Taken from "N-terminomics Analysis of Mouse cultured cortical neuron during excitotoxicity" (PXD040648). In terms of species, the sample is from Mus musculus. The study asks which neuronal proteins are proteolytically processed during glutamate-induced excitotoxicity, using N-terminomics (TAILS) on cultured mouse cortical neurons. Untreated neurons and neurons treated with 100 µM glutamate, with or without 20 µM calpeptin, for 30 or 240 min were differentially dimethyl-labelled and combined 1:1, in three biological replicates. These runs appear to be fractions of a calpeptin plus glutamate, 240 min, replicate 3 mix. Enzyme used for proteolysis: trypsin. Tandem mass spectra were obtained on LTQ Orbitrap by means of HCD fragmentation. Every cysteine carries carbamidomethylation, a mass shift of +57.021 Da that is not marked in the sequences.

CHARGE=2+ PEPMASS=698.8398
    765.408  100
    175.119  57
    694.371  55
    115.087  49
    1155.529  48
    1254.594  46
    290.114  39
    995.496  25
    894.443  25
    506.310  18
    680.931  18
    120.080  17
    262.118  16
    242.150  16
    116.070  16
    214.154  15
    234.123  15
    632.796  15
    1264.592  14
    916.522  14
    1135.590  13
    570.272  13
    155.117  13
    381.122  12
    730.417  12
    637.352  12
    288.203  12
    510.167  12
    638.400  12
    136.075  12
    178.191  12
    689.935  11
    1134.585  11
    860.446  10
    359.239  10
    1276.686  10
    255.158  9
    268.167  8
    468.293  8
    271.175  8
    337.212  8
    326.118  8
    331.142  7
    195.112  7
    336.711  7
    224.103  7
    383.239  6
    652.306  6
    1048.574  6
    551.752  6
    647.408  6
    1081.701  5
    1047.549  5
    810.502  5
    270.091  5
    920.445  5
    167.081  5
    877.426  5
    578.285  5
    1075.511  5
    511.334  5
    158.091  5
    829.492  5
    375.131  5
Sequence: [+28.0313]-NVCTEAGMFAIR (prob. 90%)
PTMs: dimethylation on the N-terminus; Monoisotopic mass: 1395.6639 Da; Matched intensity: 54%; Bond coverage: 11 of 11; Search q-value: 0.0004; Protein's organism: Mus musculus; Neutral mass: 1395.665 Da
Annotated peaks: 115.087 a1, 120.080 F immonium, 158.091 y1-NH3, 175.119 y1, 214.154 a2, 242.150 b2, 271.175 y2-NH3, 288.203 y2, 359.239 y3, 506.310 y4, 637.352 y5, 694.371 y6, 765.408 y7, 877.426 y8-NH3, 894.443 y8, 995.496 y9, 1155.529 y10, 1254.594 y11